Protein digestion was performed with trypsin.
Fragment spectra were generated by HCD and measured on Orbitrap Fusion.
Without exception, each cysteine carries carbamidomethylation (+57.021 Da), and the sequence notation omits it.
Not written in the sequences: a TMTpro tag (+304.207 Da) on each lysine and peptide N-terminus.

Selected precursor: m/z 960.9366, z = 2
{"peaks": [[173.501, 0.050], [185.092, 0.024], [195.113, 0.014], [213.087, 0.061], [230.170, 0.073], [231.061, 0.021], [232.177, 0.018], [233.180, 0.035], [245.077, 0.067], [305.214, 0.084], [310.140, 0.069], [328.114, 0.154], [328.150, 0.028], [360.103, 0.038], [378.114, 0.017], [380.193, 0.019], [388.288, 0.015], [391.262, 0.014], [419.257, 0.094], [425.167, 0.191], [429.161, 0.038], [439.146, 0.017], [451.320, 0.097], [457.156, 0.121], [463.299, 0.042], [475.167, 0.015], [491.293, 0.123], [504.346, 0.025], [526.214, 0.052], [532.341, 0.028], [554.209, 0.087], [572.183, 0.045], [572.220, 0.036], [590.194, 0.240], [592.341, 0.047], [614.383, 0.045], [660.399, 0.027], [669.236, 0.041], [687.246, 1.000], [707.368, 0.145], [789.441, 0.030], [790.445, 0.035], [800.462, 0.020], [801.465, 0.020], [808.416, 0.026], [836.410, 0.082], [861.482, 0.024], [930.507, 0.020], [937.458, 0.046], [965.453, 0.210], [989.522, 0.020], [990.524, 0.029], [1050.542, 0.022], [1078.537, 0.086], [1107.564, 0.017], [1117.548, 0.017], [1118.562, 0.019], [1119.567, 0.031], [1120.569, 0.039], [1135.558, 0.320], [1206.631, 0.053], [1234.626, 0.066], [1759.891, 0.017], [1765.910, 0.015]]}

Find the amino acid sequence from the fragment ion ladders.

With a charge of 2+, the precursor at m/z 960.9366 amounts to 1919.859 Da as a neutral molecule.

With water plus a proton (19.018) as the starting point, the y ladder from the C-terminus reads:
y ion 378.114: +359.096 = an unassigned stretch
y ion 590.194: +212.080 = possibly D + P (order not shown)
y ion 687.246: +97.052 = P
Whole peptide (MH+) minus the last y ion: 1233.62 = an unassigned stretch

The b series goes from the N-terminus, and its starting value is a proton (1.007):
b1 491.293: +490.286 = W with the terminal +304.21
b2 592.341: +101.048 = T
b3 707.368: +115.027 = D
b4 836.410: +129.042 = E
b5 965.453: +129.043 = E
b6 1078.537: +113.084 = L/I
b7 1135.558: +57.021 = G
b8 1234.626: +99.068 = V

That gives WTDEELGVP[212.080][359.096]; these steps do not settle the rest. I and L are not distinguished.

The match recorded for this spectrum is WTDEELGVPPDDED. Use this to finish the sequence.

212.080 = PD (calculated 212.080)
359.096 = DED (calculated 359.096)
Total: 1919.860 Da calculated, 1919.859 Da from the precursor.

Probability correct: 0.99
Annotation:
- 687.25: y6
- 1135.56: b7
- 590.19: y5
- 965.45: b5
- 425.17: internal PPDD
- 328.11: internal PDD
- 707.37: b3
- 491.29: b1
- 457.16: internal PDDE
- 554.21: internal PPDDE
- 1078.54: b6
- 305.21: intact tag
- 836.41: b4
- 310.14: internal PPD
- 245.08: y2-H2O
- 1234.63: b8
- 213.09: internal PD
- 1206.63: a8
- 592.34: b2
- 937.46: a5
- 572.18: y5-H2O
- 463.30: a1
- 669.24: y6-H2O
- 360.10: y3-H2O
- 808.42: a4
- 185.09: internal PD-CO
- 1050.54: a6
- 231.06: internal DD
- 1117.55: b7-H2O
- 378.11: y3
- 1107.56: a7
- 475.17: internal TDEE
- 195.11: internal PP
Probably co-isolated: NLQEAEEWYK/2 at m/z 959.51, with y1 451.32, b2 532.34, y2 614.38, b3 660.40, b4 789.44, y3 800.46, b6 989.52, b7 1118.56